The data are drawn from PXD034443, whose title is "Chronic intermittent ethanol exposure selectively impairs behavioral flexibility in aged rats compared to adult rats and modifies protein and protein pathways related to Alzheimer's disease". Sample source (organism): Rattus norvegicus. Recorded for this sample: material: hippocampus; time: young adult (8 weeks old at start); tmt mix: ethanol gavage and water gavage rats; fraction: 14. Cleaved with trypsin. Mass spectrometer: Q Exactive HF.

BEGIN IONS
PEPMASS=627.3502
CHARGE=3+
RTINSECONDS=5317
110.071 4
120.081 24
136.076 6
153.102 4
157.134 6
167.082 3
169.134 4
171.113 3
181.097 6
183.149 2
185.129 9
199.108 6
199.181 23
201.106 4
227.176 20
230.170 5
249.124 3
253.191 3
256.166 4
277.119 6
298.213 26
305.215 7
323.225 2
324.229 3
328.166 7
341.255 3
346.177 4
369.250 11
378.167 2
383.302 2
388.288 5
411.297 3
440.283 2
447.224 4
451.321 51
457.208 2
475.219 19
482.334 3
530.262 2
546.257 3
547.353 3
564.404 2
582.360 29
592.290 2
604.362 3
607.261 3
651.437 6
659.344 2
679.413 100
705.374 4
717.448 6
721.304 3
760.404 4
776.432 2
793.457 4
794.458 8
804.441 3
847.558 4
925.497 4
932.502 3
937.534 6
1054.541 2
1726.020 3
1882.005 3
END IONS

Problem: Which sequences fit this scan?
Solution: ILALAPTFEMNPMK[+304.2071]
Chance of being right: 0.99

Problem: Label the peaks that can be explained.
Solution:
| m/z | ion |
|---|---|
| 120.081 | immonium F |
| 157.134 | LA-CO internal |
| 171.113 | PT-CO internal |
| 181.097 | PT-H2O internal |
| 185.129 | LA internal |
| 199.108 | PT internal |
| 199.181 | a2 |
| 227.176 | b2 |
| 249.124 | TF internal |
| 256.166 | ALA internal |
| 277.119 | FE internal |
| 298.213 | b3 |
| 305.215 | tag ion |
| 328.166 | PTF-H2O internal |
| 346.177 | PTF internal |
| 369.250 | LALA internal |
| 378.167 | TFE internal |
| 383.302 | a4 |
| 411.297 | b4 |
| 451.321 | y1 |
| 475.219 | PTFE internal |
| 482.334 | b5 |
| 582.360 | y2 |
| 592.290 | y7-NH3 2+ |
| 679.413 | y3 |
| 776.432 | y4-NH3 |
| 793.457 | y4 |

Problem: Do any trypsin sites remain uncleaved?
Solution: Missed sites: 0.

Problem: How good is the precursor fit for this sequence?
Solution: The theoretical value, m/z 627.3497, yields a relative error of +0.8 ppm.